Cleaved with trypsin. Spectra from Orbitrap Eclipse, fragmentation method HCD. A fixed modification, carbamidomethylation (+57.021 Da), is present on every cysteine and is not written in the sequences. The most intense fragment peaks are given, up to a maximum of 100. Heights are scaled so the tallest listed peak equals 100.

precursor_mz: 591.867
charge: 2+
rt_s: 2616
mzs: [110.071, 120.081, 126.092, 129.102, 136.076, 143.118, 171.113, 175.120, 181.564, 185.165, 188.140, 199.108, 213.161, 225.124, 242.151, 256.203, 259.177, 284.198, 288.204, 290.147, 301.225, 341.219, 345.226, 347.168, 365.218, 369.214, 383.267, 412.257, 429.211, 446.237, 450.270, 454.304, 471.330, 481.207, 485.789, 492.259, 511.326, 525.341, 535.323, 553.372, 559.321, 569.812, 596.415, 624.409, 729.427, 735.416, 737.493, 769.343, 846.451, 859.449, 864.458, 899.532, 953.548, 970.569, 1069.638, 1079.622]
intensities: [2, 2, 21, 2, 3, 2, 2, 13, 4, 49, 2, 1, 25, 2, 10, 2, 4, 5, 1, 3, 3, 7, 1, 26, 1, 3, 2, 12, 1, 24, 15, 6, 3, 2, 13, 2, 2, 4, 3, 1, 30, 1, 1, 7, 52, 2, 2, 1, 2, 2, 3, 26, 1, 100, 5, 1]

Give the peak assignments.
175.120 is y(1), 290.147 is y(2), 347.168 is y(3), 446.237 is y(4), 559.321 is y(5), 729.427 is y(6), 365.218 is y(6)^2+, 899.532 is y(7), 450.270 is y(7)^2+, 970.569 is y(8), 485.789 is y(8)^2+, 1069.638 is y(9), 535.323 is y(9)^2+, 213.161 is b(2), 284.198 is b(3), 454.304 is b(4), 624.409 is b(5), 737.493 is b(6), 429.211 is y(4)-17, 953.548 is y(8)-17, 185.165 is a(2), 256.203 is a(3), 596.415 is a(5), 171.113 is internal VA, 242.151 is internal AK(ac), 341.219 is internal K(ac)K(ac), 383.267 is internal K(ac)IV, 412.257 is internal AK(ac)K(ac), 511.326 is internal VAK(ac)K(ac), 525.341 is internal AK(ac)K(ac)I, 553.372 is internal K(ac)K(ac)IV, 126.092 is immonium K(ac)-17, 143.118 is immonium K(ac)

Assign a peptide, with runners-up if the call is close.
* LVAK(ac)K(ac)IVGDR, probability 0.90

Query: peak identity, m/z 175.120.
At m/z 175.120 the ion is y(1), which denotes the last residue (R), charge 1+.

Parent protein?
Lysophospholipase NTE1 (NTE1, Q04958), residues 1070 to 1079.

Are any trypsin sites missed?
The peptide contains none.

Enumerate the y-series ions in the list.
y1, y2, y3, y4, y5, y6, y7, y8 and y9.